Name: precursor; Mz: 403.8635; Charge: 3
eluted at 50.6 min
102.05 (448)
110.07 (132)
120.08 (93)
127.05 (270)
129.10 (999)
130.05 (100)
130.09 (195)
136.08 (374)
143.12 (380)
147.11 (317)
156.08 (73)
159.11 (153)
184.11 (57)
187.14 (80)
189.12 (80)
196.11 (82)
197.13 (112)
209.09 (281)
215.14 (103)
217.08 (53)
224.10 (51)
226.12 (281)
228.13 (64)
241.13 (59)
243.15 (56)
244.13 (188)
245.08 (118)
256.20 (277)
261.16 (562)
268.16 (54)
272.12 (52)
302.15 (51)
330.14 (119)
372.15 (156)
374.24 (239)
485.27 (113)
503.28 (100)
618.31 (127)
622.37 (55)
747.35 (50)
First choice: (cam)-NKYEDEINK
Match probability: 0.40
Not ruled out: NKYE(cam)DEINK (confidence 0.10); none of these (confidence 0.50)
Matched peaks for the leading candidate: y1 +K (147.11) | y2 +N (261.16) | y3 +I (374.24) | y4 +E (503.28) | y5 +D (618.31) | y6 +E (747.35) | y1-H2O (129.10) | y1-NH3 (130.09) | y2-H2O (243.15) | y2-NH3 (244.13) | y4-H2O (485.27) | E immonium (102.05) | Y immonium (136.08)

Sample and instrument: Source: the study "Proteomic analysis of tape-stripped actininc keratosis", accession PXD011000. Sampled organism(s): Homo sapiens. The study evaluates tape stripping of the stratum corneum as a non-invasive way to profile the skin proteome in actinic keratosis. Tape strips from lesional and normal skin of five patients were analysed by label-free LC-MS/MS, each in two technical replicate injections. Sample details: material: skin stratum corneum (tape strip); clinical group: normal skin. Peptides were generated by digestion with trypsin. Mass spectrometer Q Exactive, fragmentation HCD.